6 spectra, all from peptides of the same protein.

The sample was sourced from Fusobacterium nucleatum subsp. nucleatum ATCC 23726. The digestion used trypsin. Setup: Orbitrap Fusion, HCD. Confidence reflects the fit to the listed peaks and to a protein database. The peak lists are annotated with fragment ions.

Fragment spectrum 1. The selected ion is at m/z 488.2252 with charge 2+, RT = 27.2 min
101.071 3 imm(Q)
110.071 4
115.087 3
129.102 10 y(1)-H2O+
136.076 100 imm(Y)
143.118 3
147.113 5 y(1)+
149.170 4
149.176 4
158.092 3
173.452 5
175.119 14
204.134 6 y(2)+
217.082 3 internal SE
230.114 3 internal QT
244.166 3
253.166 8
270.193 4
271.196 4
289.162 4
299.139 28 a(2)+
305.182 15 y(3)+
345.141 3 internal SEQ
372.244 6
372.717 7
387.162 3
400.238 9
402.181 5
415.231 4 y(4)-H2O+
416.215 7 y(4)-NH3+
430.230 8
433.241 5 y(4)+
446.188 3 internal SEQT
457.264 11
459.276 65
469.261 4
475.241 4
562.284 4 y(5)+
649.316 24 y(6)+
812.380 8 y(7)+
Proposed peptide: YYSEQTGK
Posterior probability: 99%

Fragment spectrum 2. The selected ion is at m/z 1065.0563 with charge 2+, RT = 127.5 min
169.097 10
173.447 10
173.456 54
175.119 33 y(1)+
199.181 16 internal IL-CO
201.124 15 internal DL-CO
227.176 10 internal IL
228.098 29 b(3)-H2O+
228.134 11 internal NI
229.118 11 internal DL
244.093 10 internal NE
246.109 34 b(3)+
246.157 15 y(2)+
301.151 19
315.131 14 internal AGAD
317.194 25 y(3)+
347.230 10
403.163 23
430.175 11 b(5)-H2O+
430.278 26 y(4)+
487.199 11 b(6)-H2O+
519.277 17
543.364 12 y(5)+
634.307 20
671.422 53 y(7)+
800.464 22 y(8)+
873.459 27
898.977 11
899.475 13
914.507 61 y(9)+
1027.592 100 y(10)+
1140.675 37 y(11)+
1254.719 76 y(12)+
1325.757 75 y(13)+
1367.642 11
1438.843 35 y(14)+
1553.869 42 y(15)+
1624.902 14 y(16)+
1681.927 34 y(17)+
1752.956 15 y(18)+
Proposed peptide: TSGMAGADLANILNEGAILAAR
Posterior probability: 99%

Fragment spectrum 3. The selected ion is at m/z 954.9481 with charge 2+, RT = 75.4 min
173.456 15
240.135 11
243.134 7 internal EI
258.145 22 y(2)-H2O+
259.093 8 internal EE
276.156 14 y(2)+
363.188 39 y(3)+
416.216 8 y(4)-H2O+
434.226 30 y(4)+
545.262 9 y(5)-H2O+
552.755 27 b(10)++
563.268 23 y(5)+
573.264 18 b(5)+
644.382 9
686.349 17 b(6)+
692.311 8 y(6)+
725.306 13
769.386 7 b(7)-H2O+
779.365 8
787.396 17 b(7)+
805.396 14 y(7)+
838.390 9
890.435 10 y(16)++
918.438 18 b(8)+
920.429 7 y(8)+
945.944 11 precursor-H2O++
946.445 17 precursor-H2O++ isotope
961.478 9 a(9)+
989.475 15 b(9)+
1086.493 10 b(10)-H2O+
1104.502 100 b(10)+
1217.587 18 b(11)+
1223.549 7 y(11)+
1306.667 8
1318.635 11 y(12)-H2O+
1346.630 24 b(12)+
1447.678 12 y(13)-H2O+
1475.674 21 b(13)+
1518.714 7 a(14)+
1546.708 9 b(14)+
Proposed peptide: EGRTEITMADLEEASEK
Posterior probability: 99%

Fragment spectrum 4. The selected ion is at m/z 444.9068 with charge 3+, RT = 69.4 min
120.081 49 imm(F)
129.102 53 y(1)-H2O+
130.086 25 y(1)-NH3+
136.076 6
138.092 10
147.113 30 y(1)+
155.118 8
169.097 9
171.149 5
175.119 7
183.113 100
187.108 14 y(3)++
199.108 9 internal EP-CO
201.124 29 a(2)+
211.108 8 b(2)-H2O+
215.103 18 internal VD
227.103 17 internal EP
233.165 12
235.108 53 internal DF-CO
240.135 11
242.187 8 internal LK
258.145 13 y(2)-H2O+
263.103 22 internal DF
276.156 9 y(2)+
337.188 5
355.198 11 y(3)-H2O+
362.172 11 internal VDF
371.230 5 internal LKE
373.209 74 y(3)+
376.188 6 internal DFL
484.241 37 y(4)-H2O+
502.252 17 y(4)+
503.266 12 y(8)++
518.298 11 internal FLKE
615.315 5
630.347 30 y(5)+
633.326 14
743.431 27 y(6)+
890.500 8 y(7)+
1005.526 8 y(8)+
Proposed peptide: EVVDFLKEPEK
Posterior probability: 99%

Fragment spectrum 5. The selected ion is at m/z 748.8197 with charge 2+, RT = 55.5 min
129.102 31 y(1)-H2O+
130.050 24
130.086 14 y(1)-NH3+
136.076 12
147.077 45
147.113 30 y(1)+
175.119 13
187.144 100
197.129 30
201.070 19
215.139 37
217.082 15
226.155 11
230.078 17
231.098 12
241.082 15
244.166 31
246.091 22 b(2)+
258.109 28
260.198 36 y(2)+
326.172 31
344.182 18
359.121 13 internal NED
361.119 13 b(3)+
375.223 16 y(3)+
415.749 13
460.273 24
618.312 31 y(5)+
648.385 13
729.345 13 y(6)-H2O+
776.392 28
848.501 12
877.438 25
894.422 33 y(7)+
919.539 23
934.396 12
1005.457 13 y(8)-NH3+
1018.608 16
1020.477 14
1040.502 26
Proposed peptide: MNDNQFENEDLK
Posterior probability: 99%

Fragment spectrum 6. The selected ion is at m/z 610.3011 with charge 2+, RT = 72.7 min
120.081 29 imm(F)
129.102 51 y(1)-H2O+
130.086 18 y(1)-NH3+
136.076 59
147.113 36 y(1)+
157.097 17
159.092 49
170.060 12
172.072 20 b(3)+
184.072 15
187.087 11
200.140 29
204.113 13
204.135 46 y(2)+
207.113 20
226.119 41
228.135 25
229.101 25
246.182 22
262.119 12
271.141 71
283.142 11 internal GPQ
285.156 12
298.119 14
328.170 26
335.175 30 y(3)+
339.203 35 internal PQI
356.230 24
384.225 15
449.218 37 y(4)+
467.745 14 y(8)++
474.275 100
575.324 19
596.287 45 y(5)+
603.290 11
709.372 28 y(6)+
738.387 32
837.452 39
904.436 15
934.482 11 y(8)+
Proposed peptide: GGGGGPQIFNMGK
Posterior probability: 99%
Apparently also in the isolation window: VGNIVYTPMVK (2+, m/z 610.84): b(2)+ 157.097, y(2)+ 246.182, b(3)+ 271.141, b(4)+ 384.225, y(4)+ 474.275, y(5)+ 575.324, y(6)+ 738.387, y(7)+ 837.452

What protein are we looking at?
ATP-dependent zinc metalloprotease FtsH (hflB, D5RDE4).

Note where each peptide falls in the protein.
MNDNQFENEDLK (1-12), GGGGGPQIFNMGK (244-256), EVVDFLKEPEK (286-296), TSGMAGADLANILNEGAILAAR (473-494), EGRTEITMADLEEASEK (495-511), YYSEQTGK (651-658).

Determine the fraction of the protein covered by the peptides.
That is 83 of 713 residues, so 12%.